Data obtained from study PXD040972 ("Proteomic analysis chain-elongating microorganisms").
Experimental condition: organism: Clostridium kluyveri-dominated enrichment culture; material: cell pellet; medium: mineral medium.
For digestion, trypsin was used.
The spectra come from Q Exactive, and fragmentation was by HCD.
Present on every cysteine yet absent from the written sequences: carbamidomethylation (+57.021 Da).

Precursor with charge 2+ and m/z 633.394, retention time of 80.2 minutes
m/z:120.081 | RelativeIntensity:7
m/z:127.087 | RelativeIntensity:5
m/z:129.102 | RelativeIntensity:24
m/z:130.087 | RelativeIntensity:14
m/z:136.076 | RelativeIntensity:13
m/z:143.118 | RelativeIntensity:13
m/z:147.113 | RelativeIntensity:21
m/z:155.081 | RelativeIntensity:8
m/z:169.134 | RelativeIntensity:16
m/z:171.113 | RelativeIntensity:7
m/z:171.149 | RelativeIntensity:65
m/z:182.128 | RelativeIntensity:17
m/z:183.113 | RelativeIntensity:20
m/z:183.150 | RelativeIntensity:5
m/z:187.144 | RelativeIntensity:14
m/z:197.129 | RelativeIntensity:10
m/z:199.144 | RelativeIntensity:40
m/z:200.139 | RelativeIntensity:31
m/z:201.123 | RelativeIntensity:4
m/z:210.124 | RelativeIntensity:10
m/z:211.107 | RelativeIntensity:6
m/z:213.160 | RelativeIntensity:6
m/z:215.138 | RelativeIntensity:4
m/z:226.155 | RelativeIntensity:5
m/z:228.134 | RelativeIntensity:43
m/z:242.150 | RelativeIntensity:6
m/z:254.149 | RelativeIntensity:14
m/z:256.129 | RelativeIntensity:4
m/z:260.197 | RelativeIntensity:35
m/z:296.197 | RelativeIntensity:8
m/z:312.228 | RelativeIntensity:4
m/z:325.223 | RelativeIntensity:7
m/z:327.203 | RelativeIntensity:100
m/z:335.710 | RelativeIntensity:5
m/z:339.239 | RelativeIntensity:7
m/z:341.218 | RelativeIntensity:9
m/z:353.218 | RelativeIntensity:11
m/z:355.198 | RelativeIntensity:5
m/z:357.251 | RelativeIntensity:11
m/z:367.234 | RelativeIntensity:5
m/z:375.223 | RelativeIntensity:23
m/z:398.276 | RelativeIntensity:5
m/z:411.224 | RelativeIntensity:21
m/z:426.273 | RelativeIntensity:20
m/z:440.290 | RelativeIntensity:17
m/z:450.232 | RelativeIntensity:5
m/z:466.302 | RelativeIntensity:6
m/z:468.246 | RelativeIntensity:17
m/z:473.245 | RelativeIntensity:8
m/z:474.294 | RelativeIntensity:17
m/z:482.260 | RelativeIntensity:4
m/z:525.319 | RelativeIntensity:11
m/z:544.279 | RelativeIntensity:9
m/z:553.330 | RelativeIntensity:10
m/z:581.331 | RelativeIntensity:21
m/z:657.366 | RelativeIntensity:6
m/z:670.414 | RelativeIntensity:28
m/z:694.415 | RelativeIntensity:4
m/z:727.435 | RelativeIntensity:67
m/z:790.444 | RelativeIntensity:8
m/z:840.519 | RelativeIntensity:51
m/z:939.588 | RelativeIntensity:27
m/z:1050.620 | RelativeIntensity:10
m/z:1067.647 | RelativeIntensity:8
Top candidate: VVQVIGPVVDIK
Posterior probability: 99%
PTMs: none
Elemental formula: C59H104N14O16
Order not shown by the fragments: P7-V8
Fragment matches:
147.11,y1
260.20,y2
375.22,y3
474.29,y4
670.41,y6
335.71,y6 2+
727.44,y7
840.52,y8
939.59,y9
1067.65,y10
199.14,b2
327.20,b3
426.27,b4
129.10,y1-H2O
130.09,y1-NH3
1050.62,y10-NH3
525.32,y10-H2O 2+
171.15,a2
398.28,a4
127.09,internal-GP-CO
143.12,internal-IG-CO
155.08,internal-GP
169.13,internal-PV-CO
171.11,internal-IG
197.13,internal-PV
200.14,internal-VQ-CO
213.16,internal-VI
228.13,internal-VQ
254.15,internal-GPV
296.20,internal-PVV
341.22,internal-QVI
353.22,internal-GPVV
367.23,internal-VIGP
411.22,internal-PVVD
440.29,internal-VQVI